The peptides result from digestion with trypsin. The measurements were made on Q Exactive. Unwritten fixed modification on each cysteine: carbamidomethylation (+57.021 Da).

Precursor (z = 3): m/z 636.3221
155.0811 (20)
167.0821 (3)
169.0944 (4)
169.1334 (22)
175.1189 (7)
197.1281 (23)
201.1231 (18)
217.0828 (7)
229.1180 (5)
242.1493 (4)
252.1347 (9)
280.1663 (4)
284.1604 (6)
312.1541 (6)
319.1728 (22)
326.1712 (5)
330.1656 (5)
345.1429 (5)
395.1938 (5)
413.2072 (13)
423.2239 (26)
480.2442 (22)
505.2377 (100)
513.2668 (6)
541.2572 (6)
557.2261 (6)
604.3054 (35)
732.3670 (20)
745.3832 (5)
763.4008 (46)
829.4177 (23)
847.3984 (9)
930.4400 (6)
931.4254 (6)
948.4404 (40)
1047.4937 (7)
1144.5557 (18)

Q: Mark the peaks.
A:
mz,ion
175.1189,y(1) +R
319.1728,y(3) +GS
505.2377,y(5) +GE
604.3054,y(6) +V
732.3670,y(7) +Q
847.3984,y(8) +D
948.4404,y(9) +T
1047.4937,y(10) +V
1144.5557,y(11) +P
155.0811,b(2) +GP
252.1347,b(3) +P
480.2442,b(5) +ID
763.4008,b(8) +PSV
930.4400,y(9)-H2O
931.4254,y(9)-NH3
745.3832,b(8)-H2O
169.1334,VP-CO internal
197.1281,VP internal
201.1231,VT internal
217.0828,TD internal
229.1180,ID internal
284.1604,PSV internal
326.1712,PID internal
345.1429,TDQ internal
423.2239,PPID internal

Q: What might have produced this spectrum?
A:
1) GPPIDPSVPVTDQVGEGSR | very high

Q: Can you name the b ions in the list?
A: b2, b3, b5 and b8.